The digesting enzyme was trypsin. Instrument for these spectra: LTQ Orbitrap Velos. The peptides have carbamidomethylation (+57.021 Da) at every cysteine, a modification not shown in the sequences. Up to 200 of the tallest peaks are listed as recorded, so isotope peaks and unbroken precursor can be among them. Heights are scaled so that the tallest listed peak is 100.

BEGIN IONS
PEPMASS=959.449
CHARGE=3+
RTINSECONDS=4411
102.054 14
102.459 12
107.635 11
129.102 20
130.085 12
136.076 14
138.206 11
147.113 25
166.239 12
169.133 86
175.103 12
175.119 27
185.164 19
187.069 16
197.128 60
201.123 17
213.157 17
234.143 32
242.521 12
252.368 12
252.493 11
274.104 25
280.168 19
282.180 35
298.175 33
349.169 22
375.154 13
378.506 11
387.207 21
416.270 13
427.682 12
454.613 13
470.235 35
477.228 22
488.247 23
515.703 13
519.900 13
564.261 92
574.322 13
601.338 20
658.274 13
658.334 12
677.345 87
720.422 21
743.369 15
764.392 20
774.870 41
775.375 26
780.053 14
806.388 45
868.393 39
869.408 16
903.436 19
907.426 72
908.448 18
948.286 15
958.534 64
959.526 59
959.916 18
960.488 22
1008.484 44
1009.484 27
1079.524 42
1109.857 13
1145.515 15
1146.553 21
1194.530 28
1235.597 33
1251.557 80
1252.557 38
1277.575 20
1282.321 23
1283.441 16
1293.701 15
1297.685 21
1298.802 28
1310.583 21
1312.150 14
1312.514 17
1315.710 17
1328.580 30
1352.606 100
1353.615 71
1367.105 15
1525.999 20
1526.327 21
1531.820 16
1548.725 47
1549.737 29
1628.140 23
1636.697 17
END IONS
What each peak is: 102.05: Imm-E; 129.10: y1-H2O; 130.09: y1-NH3; 136.08: Imm-Y; 147.11: y1; 169.13: int(PV-CO); 187.07: int(GE); 197.13: int(PV); 201.12: b2; 234.14: y2; 274.10: int(SGE); 282.18: b3-H2O; 298.18: int(PVT); 349.17: y3; 477.23: y4; 564.26: y5; 601.34: b6-H2O; 677.35: y6; 764.39: b7-H2O; 774.87: y15²⁺; 775.38: y15²⁺ 13C; 806.39: y7; 907.43: y8; 1008.48: y9; 1009.48: y9 13C; 1079.52: y10; 1194.53: y11; 1251.56: y12; 1252.56: y12 13C; 1310.58: b13-H2O; 1328.58: b13; 1352.61: y13; 1353.62: y13 13C; 1548.73: y15; 1549.74: y15 13C
Suggested sequence: ISVFATYSSGEGEPVTGDATTELSQDSK
Confidence: confident
Mods: none
Molecular formula: C122H190N30O50
Monoisotopic mass: 2875.3247 Da
Matched intensity: 57%
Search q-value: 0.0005